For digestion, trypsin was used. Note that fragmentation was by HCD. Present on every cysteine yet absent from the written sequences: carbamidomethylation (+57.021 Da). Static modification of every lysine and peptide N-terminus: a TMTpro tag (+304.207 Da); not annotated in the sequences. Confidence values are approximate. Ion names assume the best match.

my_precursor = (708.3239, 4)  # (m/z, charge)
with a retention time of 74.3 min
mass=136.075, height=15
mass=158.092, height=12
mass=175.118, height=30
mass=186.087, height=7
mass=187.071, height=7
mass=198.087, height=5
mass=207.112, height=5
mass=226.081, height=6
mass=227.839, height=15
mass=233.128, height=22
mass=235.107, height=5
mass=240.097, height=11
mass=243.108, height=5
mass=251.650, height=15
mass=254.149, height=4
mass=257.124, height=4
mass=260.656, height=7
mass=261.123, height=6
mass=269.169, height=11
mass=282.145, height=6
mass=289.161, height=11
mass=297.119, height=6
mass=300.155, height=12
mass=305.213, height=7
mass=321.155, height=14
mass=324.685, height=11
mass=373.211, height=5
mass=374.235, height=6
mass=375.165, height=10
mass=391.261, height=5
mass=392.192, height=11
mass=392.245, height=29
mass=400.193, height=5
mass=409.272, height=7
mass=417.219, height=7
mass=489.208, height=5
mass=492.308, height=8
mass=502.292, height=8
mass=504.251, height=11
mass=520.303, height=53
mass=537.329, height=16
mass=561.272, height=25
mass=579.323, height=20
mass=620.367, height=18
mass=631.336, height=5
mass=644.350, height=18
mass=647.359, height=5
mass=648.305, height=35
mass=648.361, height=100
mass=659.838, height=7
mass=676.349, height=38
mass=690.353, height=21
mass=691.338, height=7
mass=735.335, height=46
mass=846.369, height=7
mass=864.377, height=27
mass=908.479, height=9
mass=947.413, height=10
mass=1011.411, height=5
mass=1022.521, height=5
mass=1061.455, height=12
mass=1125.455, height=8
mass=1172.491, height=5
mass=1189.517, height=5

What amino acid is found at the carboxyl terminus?
R, that is, arginine.

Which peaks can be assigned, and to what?
175.118 → y1+ +R
289.161 → y3+ +GG
417.219 → y4+ +Q
504.251 → y5+ +S
561.272 → y6+ +G
648.305 → y7+ +S
735.335 → y8+ +S
864.377 → y9+ +E
1011.411 → y10+ +M[+15.9949]
1125.455 → y11+ +N
392.245 → b1+ +S
520.303 → b2+ +Q
648.361 → b3+ +Q
908.479 → b5+ +PY
1022.521 → b6+ +N
158.092 → y1-NH3+
400.193 → y4-NH3+
846.369 → y9-H2O+
947.413 → y10-CH4SO+
1061.455 → y11-CH4SO+
1189.517 → y12-CH4SO+
502.292 → b2-H2O+
631.336 → b3-NH3+
492.308 → a2+
620.367 → a3+
186.087 → internal QG
233.128 → internal PY-CO
243.108 → internal NQ
257.124 → internal QQ
261.123 → internal PY
375.165 → internal PYN
489.208 → internal PYNN
136.075 → imm(Y)
305.213 → intact tag

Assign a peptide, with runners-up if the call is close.
* SQQPYNNQGQQQNM[+15.9949]ESSGSQGGR - 99%

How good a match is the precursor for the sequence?
Using the theoretical m/z of 708.3237, one obtains an error of +0.3 ppm.

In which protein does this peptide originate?
TATA-binding protein-associated factor 2N (TAF15, Q92804), residues 79 to 101.

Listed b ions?
b1, b2, b3, b5 and b6.

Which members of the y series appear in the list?
y1, y3, y4, y5, y6, y7, y8, y9, y10 and y11.